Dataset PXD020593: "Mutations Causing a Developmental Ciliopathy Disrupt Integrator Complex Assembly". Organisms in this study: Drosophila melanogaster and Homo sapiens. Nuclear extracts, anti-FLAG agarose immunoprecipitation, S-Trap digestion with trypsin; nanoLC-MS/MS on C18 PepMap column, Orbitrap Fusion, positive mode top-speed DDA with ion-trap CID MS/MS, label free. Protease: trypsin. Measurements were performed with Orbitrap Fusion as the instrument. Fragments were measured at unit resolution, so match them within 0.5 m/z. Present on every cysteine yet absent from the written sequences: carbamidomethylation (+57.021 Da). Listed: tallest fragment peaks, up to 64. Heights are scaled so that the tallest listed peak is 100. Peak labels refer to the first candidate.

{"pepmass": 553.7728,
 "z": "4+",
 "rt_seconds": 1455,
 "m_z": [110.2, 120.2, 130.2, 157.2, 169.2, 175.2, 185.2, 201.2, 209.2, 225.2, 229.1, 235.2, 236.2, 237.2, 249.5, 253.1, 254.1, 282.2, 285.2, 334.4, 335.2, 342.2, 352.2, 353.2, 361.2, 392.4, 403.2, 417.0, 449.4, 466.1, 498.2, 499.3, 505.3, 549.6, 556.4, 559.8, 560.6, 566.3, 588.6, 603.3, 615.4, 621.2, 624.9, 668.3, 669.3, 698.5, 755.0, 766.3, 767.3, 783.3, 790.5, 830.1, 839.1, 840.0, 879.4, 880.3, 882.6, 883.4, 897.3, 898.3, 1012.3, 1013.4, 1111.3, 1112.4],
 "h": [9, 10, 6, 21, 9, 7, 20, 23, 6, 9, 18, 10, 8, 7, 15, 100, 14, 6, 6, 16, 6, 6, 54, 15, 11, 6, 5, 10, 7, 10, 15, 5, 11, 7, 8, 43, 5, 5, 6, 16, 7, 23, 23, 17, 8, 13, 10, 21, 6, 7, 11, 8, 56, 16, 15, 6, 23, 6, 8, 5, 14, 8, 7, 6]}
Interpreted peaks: 175.2: y1 +R; 361.2: y2 +W; 498.2: y3 +H; 249.5: y3²⁺; 668.3: y5 +GL; 783.3: y6 +N(+0.98); 392.4: y6²⁺; 897.3: y7 +N; 1012.3: y8 +D; 556.4: y9²⁺ +V; 624.9: y10²⁺ +H; 417.0: y10³⁺; 698.5: y11²⁺ +F; 466.1: y11³⁺; 755.0: y12²⁺ +L; 790.5: y13²⁺ +A; 839.1: y14²⁺ +P; 559.8: y14³⁺; 882.6: y15²⁺ +S; 621.2: y16³⁺ +P; 253.1: b2 +DH; 352.2: b3 +V; 157.2: y1-H2O; 766.3: y6-NH3; 879.4: y7-H2O; 225.2: b4²⁺ or a2; 120.2: immonium F; 353.2: b3 isotope; 499.3: y3 isotope; 669.3: y5 isotope; 767.3: y6-NH3 isotope; 880.3: y7-H2O isotope; 898.3: y7 isotope; 1013.4: y8 isotope
Assignment: DHVPSPALFHVDNN(+0.98)GLHWR
P(correct): 95%
Formula: C100H142N30O28 | Theoretical neutral mass: 2211.0610 Da | Error: +0.5 ppm | Intensity explained: 69% | Bond coverage: 16 of 18 | Precursor neutral mass: 2211.062 Da